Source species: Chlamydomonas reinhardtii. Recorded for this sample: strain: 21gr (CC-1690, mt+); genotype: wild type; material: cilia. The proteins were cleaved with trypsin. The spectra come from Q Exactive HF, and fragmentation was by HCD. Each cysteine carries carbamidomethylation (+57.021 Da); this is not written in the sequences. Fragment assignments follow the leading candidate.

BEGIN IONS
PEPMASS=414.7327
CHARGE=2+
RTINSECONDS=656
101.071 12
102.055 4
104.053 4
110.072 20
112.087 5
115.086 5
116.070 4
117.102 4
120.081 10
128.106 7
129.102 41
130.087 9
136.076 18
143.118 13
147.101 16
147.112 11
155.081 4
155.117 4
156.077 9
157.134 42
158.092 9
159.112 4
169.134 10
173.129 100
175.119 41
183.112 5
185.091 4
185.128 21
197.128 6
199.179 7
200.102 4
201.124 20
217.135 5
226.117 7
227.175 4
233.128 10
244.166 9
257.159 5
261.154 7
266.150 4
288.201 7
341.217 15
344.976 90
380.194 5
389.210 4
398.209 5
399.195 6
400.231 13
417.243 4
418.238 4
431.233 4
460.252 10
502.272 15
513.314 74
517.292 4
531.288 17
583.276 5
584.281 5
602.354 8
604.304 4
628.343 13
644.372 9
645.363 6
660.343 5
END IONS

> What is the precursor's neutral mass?
It comes to 827.451 Da, via (m/z − 1.00728) × 2.

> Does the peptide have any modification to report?
No, nothing to report.

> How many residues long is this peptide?
Peptide length = 7 residues.

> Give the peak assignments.
* 175.119 = y1
* 288.201 = y2
* 513.314 = y4
* 257.159 = y4^2
* 628.343 = y5
* 201.124 = b2
* 158.092 = y1-NH3
* 183.112 = b2-H2O
* 173.129 = a2
* 101.071 = immonium Q
* 112.087 = immonium R-NH3

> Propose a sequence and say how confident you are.
- TVDPQLR, 85%

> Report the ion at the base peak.
m/z 173.129 is due to a2, that is, the first 2 residues (TV), charge 1+, minus CO.

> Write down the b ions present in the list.
b2.